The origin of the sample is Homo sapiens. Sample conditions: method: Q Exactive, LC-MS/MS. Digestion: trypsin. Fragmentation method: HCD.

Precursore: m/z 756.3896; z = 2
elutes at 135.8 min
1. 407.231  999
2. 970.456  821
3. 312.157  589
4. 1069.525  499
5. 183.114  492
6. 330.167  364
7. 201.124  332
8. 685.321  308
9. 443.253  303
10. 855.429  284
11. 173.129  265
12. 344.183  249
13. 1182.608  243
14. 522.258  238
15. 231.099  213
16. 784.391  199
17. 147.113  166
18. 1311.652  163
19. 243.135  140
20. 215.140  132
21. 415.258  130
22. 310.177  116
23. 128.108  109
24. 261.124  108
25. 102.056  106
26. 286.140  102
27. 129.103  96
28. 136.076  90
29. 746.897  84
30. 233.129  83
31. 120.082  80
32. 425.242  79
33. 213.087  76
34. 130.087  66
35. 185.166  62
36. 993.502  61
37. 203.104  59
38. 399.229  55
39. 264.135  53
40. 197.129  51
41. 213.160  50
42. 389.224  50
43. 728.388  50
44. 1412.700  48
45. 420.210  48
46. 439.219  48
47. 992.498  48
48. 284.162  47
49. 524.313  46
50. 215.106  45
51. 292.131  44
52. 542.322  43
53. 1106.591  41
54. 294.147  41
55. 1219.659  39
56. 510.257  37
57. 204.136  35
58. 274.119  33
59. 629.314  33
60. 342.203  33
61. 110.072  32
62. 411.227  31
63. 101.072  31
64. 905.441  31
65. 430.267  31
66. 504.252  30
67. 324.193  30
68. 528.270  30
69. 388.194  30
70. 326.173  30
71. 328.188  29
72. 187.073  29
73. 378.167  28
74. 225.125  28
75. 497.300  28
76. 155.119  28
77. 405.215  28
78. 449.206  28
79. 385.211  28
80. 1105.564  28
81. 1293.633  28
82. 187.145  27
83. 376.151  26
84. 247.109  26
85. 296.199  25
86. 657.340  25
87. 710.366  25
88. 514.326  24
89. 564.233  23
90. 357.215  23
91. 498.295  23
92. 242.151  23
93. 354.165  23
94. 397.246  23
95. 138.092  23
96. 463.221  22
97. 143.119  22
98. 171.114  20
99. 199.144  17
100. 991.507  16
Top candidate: VTELVDAVYDPYK - secure, 99%
Modifications: none
Chemical formula: C70H106N14O23
Calculated mass: 1510.7555 Da
Cleavages seen: 12 of 12
Protein match: Conserved oligomeric Golgi complex subunit 7 (COG7, P83436)
Protein positions: 344-356
Order taken from the database: none
Marked peaks:
* 102.056 = Imm-E
* 129.103 = y(1)-H2O
* 130.087 = y(1)-NH3
* 136.076 = Imm-Y
* 143.119 = int. AV-CO
* 147.113 = y(1)
* 171.114 = int. AV
* 173.129 = a(2)
* 183.114 = b(2)-H2O
* 185.166 = int. LV-CO
* 187.073 = int. DA
* 201.124 = b(2)
* 203.104 = int. TE-CO
* 213.087 = int. DP
* 213.160 = int. LV
* 215.140 = int. EL-CO
* 225.125 = int. EL-H2O
* 231.099 = int. TE
* 233.129 = int. PY-CO
* 243.135 = int. EL
* 261.124 = int. PY
* 286.140 = int. VDA
* 310.177 = y(2)
* 312.157 = b(3)-H2O
* 324.193 = int. ELV-H2O
* 326.173 = int. TEL-H2O
* 328.188 = int. LVD
* 330.167 = b(3)
* 342.203 = int. ELV
* 344.183 = int. TEL
* 376.151 = int. YDP
* 378.167 = int. VYD
* 385.211 = int. VDAV
* 399.229 = int. LVDA
* 407.231 = y(3)
* 415.258 = a(4)
* 425.242 = b(4)-H2O
* 443.253 = b(4)
* 449.206 = int. DAVY
* 504.252 = y(4)-H2O
* 514.326 = a(5)
* 522.258 = y(4)
* 524.313 = b(5)-H2O
* 542.322 = b(5)
* 685.321 = y(5)
* 728.388 = b(7)
* 784.391 = y(6)
* 855.429 = y(7)
* 970.456 = y(8)
* 1069.525 = y(9)
* 1182.608 = y(10)
* 1293.633 = y(11)-H2O
* 1311.652 = y(11)
* 1412.700 = y(12)